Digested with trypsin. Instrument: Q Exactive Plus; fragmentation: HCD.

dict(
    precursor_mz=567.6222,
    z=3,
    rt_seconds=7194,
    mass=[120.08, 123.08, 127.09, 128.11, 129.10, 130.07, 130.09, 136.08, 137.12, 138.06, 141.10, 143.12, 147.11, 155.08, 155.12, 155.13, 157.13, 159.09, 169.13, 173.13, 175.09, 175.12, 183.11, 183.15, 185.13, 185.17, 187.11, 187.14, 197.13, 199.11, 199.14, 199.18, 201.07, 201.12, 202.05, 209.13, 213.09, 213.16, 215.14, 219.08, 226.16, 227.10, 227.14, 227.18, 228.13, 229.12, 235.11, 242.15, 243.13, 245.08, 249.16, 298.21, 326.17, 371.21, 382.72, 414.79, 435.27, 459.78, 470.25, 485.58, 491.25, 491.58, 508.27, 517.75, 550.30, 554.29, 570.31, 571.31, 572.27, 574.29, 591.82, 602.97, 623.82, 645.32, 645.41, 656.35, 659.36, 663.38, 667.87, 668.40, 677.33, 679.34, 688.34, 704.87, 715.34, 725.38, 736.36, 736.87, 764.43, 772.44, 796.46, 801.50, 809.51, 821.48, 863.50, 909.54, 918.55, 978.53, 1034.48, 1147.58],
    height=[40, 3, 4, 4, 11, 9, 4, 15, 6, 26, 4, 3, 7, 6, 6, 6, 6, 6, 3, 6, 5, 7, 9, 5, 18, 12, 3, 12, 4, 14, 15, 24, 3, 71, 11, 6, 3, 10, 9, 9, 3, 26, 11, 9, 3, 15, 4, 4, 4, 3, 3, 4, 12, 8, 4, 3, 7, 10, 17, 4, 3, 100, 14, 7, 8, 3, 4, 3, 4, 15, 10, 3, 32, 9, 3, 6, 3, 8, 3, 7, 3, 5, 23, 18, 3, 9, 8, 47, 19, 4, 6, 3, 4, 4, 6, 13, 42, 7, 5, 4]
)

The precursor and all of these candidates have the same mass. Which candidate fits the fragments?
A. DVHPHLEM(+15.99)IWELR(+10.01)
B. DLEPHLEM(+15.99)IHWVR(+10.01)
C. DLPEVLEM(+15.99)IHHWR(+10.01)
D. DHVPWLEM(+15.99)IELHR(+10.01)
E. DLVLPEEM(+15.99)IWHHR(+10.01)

C, DLPEVLEM(+15.99)IHHWR(+10.01).

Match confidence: very strong, 99%
Peak identities: 159.09 is immonium W | 185.13 is y1 | 201.12 is a2 | 229.12 is b2 | 326.17 is b3 | 371.21 is y2 | 491.58 is y11^3 | 508.27 is y3 | 517.75 is y7^2 | 554.29 is b5 | 574.29 is y8^2 | 591.82 is y9-CH4SO^2 | 623.82 is y9^2 | 645.32 is y4 | 656.35 is y10-CH4SO^2 | 679.34 is y10-H2O^2 | 688.34 is y10^2 | 704.87 is y11-CH4SO^2 | 715.34 is internal PEVLEM(+15.99) | 736.87 is y11^2 | 1034.48 is y7 | 1147.58 is y8